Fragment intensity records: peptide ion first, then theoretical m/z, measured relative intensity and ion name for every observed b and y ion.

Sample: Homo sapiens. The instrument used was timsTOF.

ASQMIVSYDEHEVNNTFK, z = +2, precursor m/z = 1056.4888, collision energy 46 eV
509.272(58) y4
531.260(64) b5
623.315(86) y5
630.328(87) b6
717.360(49) b7
988.485(100) y8
1395.618(87) y11
1482.650(58) y12

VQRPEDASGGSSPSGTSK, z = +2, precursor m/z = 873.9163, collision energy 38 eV
384.235(38) b3
392.214(51) y4
576.299(100) y6
725.358(67) b6
796.395(35) b7
1022.475(48) y12
1084.502(57) b11
1137.502(35) y13
1171.534(58) b12
1363.597(54) y15

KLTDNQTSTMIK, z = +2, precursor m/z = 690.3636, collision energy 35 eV
458.261(56) b4
492.285(79) y4
579.317(43) y5
680.365(36) y6
808.423(54) y7
888.442(38) b8
922.466(100) y8
989.490(36) b9
1037.493(72) y9
1138.541(34) y10
1233.614(30) b11
1251.625(34) y11

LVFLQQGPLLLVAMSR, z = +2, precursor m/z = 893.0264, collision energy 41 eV
360.228(100) b3
393.191(30) y3
464.229(93) y4
473.312(64) b4
563.297(64) y5
601.371(24) b5
676.381(60) y6
729.429(56) b6
786.451(68) b7
789.465(37) y7
996.588(21) b9
999.602(72) y9
1056.623(35) y10
1184.682(61) y11
1222.756(21) b11
1312.741(21) y12

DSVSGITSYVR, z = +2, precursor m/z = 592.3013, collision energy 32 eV
302.135(47) b3
389.167(100) b4
437.251(19) y3
446.188(62) b5
524.283(49) y4
559.272(23) b6
625.330(80) y5
738.414(37) y6
795.436(48) y7
882.468(83) y8

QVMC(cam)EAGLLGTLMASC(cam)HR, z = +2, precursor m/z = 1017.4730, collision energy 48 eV
312.178(29) y2
472.209(27) y3
559.241(34) y4
630.278(69) y5
648.248(39) b5
719.285(60) b6
761.318(62) y6
776.307(31) b7
874.402(39) y7
889.391(100) b8
975.450(50) y8
1002.475(49) b9
1032.471(78) y9
1145.555(28) y10
1258.640(28) y11
1315.661(53) y12
1386.698(54) y13
1675.771(26) y15